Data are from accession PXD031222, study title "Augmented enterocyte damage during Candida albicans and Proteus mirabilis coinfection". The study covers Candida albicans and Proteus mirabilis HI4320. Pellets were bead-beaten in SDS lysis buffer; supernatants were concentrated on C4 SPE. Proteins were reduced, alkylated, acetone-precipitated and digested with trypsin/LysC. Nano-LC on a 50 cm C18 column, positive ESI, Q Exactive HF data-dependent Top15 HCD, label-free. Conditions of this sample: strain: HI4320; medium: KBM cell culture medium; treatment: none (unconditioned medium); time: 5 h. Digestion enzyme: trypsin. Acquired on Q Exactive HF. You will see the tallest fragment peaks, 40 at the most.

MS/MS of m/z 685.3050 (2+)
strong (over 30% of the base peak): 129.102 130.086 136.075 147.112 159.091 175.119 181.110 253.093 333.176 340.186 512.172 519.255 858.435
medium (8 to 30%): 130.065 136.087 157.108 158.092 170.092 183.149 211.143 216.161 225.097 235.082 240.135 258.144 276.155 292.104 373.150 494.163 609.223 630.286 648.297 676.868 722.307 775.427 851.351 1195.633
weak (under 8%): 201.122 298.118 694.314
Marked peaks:
y1: 147.112
y2: 276.155
y3: 333.176
y4: 519.255
y5: 648.297
y7: 858.435
b2: 253.093
b5: 512.172
b6: 609.223
b7: 722.307
b8: 851.351
y1-H2O: 129.102
y1-NH3: 130.086
y2-H2O: 258.144
y5-H2O: 630.286
b2-H2O: 235.082
b5-H2O: 494.163
a2: 225.097
a7: 694.314
internal PI-CO: 183.149
internal PI: 211.143
internal PIE: 340.186
internal EWG: 373.150
imm W: 159.091
Rank 1: HDSGDPIEWGEK [0.99]
PTMs: none
Precursor mass error: +0.6 ppm
Bond coverage: 8 of 11
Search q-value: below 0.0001
Protein match: Nicotinate phosphoribosyltransferase (pncB, B4EVC0)
Location: 286-297
Organism: Proteus mirabilis
Residues the ladder does not order: H1-D2, S3-D5